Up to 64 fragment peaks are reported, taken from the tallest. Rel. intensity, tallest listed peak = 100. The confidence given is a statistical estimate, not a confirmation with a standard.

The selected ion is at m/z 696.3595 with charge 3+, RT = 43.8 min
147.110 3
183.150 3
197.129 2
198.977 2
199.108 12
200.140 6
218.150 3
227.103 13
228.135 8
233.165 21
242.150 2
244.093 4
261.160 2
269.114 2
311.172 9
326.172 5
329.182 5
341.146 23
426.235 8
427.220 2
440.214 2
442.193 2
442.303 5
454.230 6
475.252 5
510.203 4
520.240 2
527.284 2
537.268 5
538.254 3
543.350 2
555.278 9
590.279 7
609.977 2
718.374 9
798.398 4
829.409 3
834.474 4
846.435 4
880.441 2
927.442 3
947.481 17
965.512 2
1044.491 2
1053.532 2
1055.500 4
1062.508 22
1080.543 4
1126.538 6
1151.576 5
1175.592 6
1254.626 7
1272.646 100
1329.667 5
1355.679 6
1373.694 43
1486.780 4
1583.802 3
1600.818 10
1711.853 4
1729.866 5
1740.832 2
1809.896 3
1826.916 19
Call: FIPENITPIDTQKDEQAK
Assignment confidence: 0.99
Alternative assignments: none in contention
Chemical formula: C92H147N23O32
Source protein: Uncharacterized protein (TPHV1_360002, A0A0B7GUX9)
Position in protein: 30-47
Neutral mass: 2086.057 Da
Matched peaks: {"218.150": "y2", "475.252": "y4", "590.279": "y5", "718.374": "y6", "846.435": "y7", "947.481": "y8", "1062.508": "y9", "1175.592": "y10", "1272.646": "y11", "1373.694": "y12", "1486.780": "y13", "1600.818": "y14", "1729.866": "y15", "1826.916": "y16", "261.160": "b2", "200.140": "y2-H2O", "329.182": "y3-NH3", "829.409": "y7-NH3", "1044.491": "y9-H2O", "1254.626": "y11-H2O", "1355.679": "y12-H2O", "1583.802": "y14-NH3", "1711.853": "y15-H2O", "1809.896": "y16-NH3", "798.398": "b7-NH3", "233.165": "a2", "199.108": "int TP", "227.103": "int PE", "228.135": "int NI", "244.093": "int EN", "326.172": "int PID", "341.146": "int PEN", "426.235": "int NITP", "427.220": "int TPID", "454.230": "int IPEN", "555.278": "int PENIT"}

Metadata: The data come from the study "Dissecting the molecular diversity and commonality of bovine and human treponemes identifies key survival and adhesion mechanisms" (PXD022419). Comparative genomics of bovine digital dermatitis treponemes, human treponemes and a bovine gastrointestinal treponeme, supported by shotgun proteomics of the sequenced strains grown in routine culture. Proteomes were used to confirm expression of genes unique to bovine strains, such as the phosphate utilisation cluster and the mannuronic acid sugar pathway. Recorded for this sample: organism: Treponema phagedenis; material: cell pellet. Digested with trypsin. Measurements were performed with Q Exactive as the instrument.